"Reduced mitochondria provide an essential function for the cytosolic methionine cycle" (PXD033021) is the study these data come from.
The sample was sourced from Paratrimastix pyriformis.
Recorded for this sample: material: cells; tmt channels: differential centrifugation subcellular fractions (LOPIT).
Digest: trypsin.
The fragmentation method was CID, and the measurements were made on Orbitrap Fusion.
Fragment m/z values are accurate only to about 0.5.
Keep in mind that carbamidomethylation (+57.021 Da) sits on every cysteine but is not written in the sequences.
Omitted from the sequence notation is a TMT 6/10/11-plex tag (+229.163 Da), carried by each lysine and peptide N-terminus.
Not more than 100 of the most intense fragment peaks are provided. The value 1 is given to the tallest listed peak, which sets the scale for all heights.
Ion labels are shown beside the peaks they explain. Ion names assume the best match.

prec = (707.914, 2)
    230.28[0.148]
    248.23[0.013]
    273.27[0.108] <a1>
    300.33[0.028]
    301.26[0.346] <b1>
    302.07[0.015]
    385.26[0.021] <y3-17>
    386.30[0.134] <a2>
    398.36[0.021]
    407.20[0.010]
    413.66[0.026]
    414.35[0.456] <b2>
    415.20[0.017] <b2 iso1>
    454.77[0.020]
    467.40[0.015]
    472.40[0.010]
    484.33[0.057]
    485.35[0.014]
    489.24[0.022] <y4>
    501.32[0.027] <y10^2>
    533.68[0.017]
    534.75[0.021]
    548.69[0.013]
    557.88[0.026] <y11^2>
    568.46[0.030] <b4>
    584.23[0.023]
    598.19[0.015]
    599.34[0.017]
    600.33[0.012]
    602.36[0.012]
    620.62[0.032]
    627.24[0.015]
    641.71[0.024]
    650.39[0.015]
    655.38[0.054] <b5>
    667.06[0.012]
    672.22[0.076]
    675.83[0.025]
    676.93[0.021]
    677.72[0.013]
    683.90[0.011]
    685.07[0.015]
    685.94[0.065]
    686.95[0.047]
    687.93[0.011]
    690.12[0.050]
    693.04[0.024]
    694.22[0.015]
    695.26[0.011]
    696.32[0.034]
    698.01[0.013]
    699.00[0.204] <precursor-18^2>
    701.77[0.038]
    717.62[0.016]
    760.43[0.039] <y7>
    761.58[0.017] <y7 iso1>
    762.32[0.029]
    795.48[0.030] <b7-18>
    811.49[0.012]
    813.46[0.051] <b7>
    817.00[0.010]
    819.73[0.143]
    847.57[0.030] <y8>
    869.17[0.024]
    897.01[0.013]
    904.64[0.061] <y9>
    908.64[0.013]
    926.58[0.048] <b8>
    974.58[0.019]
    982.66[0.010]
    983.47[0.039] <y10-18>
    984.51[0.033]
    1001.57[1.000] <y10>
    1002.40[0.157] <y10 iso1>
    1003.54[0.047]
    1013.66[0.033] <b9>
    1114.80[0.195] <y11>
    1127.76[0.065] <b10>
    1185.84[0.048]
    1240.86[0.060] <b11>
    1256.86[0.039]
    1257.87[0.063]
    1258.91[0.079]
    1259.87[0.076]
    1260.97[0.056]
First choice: ALPGSGTLSNIR (confidence 99%)
Chemical formula: C58[13C]4H108N17[15N]O19
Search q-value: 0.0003
Protein match: TBC1 domain family member 2B (PAPYR_3316, A0ABQ8USI2)
Protein positions: 14-25
Taxon: Paratrimastix pyriformis
Measured neutral mass: 1413.813 Da
Stretches of unproven order: G6-T7